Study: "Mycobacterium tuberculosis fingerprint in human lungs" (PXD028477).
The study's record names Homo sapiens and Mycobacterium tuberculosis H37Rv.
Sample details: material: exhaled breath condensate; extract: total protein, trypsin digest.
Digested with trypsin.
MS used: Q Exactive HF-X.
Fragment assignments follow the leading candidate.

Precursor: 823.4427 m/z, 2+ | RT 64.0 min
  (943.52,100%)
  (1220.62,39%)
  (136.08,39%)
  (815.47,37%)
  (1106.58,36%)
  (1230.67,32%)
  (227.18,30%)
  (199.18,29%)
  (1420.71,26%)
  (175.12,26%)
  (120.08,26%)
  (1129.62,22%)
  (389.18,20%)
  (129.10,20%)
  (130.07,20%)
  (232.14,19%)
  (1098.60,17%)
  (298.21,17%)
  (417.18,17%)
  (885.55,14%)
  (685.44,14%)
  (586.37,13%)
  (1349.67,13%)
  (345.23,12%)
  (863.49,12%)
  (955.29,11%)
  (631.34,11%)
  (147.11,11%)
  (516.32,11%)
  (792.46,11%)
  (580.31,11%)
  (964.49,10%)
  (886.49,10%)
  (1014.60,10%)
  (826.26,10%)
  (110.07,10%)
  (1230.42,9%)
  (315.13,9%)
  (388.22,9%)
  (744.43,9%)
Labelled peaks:
  175.12 y_1
  232.14 y_2
  345.23 y_3
  586.37 y_5
  685.44 y_6
  885.55 y_8
  1014.60 y_9
  1129.62 y_10
  1230.67 y_11
Top candidate: ASSGLTDESLVQLLGR
How sure: 99%
Mods: none
Mass error: +1.6 ppm
Share of listed intensity explained: 20%
Backbone bonds with an ion: 9 of 15
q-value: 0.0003
Organism: Mycobacterium tuberculosis
Order taken from the database: A1-L5, S9-L10, Q12-L13